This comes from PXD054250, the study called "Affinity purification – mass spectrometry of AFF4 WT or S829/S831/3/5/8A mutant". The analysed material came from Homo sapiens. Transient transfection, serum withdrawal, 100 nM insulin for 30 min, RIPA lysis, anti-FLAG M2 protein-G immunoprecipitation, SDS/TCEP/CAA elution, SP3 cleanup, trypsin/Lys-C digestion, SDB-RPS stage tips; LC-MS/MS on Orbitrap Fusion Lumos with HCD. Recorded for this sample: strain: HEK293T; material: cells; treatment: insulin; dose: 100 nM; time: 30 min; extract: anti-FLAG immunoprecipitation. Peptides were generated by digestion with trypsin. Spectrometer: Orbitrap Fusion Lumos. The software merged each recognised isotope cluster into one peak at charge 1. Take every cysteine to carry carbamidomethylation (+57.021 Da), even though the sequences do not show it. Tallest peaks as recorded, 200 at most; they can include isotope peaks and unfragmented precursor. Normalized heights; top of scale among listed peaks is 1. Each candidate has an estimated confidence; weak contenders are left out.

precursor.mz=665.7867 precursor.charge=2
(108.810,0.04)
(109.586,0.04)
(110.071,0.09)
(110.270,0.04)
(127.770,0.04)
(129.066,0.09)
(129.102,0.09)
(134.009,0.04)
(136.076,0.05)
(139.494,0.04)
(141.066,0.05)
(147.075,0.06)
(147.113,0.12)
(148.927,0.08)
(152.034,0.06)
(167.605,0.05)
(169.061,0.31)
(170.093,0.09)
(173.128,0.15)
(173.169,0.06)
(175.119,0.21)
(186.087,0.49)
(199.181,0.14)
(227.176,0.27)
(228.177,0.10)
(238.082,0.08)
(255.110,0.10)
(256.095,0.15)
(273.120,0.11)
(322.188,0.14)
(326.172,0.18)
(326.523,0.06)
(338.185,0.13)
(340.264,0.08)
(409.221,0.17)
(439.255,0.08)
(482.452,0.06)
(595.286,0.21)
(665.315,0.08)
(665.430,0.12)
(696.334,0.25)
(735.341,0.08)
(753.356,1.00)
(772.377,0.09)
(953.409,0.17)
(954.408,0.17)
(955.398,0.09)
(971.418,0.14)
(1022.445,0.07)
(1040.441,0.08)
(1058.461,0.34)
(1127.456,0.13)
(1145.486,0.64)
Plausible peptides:
1) GQSSW(+31.99)GTGESFR - 0.90
Mods: dioxidation on W5
Elemental formula: C55H79N17O22
Calculated mass: 1329.5586 Da
Error: +0.2 ppm
Bond coverage: 9 of 11
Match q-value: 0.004
Protein: Lamin-B2 (LMNB2, Q03252)
Residues the ladder does not order: G1-Q2, G8-E9
Ion assignments:
753.356: y7+
1145.486: y10+
186.087: b2+
1058.461: y9+
169.061: b2-NH3+
696.334: y6+
175.119: y1+
595.286: y5+
409.221: y3+
954.408: y8-NH3+
953.409: y8-H2O+
256.095: b3-NH3+
971.418: y8+
322.188: y2+
273.120: b3+
255.110: b3-H2O+
1040.441: y9-H2O+
735.341: y7-H2O+